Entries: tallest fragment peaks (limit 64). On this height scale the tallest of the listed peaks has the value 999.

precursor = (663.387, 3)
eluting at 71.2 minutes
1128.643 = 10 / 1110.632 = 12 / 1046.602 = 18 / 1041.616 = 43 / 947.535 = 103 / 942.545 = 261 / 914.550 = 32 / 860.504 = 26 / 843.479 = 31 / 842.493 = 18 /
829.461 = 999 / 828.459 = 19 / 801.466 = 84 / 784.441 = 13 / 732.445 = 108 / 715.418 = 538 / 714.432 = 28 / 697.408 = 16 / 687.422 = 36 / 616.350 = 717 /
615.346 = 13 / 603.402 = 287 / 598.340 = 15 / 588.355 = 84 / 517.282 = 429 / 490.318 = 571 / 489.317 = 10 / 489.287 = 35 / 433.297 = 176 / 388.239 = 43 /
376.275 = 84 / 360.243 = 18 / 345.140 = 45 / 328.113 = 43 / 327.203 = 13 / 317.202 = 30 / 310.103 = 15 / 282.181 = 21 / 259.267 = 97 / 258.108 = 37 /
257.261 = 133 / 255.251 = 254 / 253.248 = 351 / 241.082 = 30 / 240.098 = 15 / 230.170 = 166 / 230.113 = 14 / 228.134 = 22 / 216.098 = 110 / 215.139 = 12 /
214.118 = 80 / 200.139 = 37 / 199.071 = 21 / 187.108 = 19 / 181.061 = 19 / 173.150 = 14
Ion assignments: y1+ = 376.275, y2+ = 433.297, y3+ = 490.318, y4+ = 603.402, y5+ = 732.445, y6+ = 860.504, y7+ = 947.535, y8+ = 1046.602, b1+ = 317.202, b2+ = 388.239, b3+ = 517.282, b4+ = 616.350, b5+ = 715.418, b6+ = 829.461, b7+ = 942.545, b8+ = 1041.616, b9+ = 1128.643, y5-H2O+ = 714.432, y6-H2O+ = 842.493, y6-NH3+ = 843.479, b4-H2O+ = 598.340, b5-H2O+ = 697.408, b9-H2O+ = 1110.632, a2+ = 360.243, a3+ = 489.287, a4+ = 588.355, a5+ = 687.422, a6+ = 801.466, a7+ = 914.550, internal VS = 187.108, internal NI-CO = 200.139, internal VN = 214.118, internal SQ = 216.098, internal NI = 228.134, internal QE-CO = 230.113, internal QE-H2O = 240.098, internal QE = 258.108, internal VNI = 327.203, internal SQE = 345.140, whole tag = 230.170
Best match: [TMT6plex]-SAEVVNIVSQELGGK[TMT6plex]
Certainty: high
Mods: a TMT 6/10/11-plex tag on the N-terminus and a TMT 6/10/11-plex tag on K15 | Elemental formula: C81[13C]8H152N20[15N]2O28 | Monoisotopic mass: 1987.1356 Da | Intensity explained: 84% | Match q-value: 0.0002 | Protein match: Lactoylglutathione lyase (KIW84_014886, A0A9D5BP87) | Position in protein: 234-248 | Organism: Pisum sativum | Precursor neutral mass: 1987.139 Da

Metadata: This one is from Lathyrus oleraceus subsp. oleraceus. Recorded for this sample: material: seed protein isolate. enzyme=trypsin. Which instrument? Q Exactive.